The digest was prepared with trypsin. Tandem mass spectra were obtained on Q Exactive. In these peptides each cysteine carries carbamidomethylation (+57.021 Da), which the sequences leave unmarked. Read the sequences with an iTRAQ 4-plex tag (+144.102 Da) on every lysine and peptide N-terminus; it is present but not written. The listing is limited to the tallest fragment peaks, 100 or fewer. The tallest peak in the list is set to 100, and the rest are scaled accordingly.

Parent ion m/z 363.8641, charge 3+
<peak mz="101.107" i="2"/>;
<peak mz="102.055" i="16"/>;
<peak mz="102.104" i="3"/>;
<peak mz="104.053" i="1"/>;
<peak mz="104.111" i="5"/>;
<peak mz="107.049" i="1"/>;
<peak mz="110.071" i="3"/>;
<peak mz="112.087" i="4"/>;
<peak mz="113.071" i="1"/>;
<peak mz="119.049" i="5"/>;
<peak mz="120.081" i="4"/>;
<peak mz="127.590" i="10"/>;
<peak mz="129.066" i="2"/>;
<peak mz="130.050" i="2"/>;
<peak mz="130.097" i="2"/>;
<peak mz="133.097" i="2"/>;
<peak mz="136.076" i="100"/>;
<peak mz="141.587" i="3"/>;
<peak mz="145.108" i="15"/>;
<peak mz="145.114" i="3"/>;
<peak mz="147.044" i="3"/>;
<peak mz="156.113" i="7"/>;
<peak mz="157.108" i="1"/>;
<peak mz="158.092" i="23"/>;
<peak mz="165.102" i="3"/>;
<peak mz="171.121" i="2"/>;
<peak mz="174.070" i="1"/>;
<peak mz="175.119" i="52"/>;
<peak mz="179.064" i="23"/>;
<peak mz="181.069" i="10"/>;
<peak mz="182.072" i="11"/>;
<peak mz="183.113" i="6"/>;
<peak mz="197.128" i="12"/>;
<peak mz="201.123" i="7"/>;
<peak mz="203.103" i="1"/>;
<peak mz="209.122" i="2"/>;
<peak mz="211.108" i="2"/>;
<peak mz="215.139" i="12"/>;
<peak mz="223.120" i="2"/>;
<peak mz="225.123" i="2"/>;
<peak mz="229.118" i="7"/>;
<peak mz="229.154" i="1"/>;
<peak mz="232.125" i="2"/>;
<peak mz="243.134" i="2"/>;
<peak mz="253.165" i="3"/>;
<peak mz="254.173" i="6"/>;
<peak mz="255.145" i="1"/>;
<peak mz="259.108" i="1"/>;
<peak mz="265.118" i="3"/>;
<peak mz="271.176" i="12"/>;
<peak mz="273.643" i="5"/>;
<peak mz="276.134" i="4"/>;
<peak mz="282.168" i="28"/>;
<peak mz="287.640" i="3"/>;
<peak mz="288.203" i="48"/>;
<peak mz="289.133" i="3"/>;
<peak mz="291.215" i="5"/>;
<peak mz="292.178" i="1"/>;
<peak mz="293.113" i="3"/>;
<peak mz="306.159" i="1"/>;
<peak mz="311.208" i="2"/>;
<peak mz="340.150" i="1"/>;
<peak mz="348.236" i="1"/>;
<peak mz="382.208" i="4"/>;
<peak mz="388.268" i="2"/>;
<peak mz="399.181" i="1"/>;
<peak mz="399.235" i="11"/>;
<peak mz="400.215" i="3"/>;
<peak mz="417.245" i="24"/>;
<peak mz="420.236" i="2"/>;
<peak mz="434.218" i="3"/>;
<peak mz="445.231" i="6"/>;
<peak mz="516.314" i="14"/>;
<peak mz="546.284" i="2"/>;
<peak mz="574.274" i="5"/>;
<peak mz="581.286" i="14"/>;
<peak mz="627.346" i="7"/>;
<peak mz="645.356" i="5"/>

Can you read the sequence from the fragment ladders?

The uncharged mass of the precursor at m/z 363.8641 (3+) is 1088.570 Da.

The y ions, taken from the C-terminus, build up from water plus a proton (19.018):
y1 175.119: +156.101 = R
y2 288.203: +113.084 = L/I
y3 417.245: +129.042 = E
y4 516.314: +99.069 = V
y5 645.356: +129.042 = E
Subtracting the last y ion from MH+: 444.22 = a gap that may be H + Y, or N + W, after taking off the terminal +144.10 (this step gives no order)

b series, N-terminal residue first, counted from a proton (1.007):
b1 282.168: +281.161 = H with the terminal +144.10
b2 445.231: +163.063 = Y
b3 574.274: +129.043 = E

Spectrum assigned to HYEVEIR (calc. 1088.574 Da). These steps cannot tell L from I.

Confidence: secure, 99%
Peak labels: 102.055 = immonium E, 110.071 = immonium H, 112.087 = immonium R-NH3, 136.076 = immonium Y, 141.587 = b(1)^2, 145.108 = tag ion, 157.108 = y(1)-H2O, 158.092 = y(1)-NH3, 175.119 = y(1), 201.123 = internal EV-CO, 211.108 = internal EV-H2O, 215.139 = internal EI-CO, 223.120 = b(2)^2, 225.123 = internal EI-H2O, 229.118 = internal EV, 243.134 = internal EI, 254.173 = a(1), 265.118 = internal YE-CO, 271.176 = y(2)-NH3, 282.168 = b(1), 287.640 = b(3)^2, 288.203 = y(2), 293.113 = internal YE, 399.235 = y(3)-H2O, 400.215 = y(3)-NH3, 417.245 = y(3), 445.231 = b(2), 516.314 = y(4), 546.284 = a(3), 574.274 = b(3), 627.346 = y(5)-H2O, 645.356 = y(5)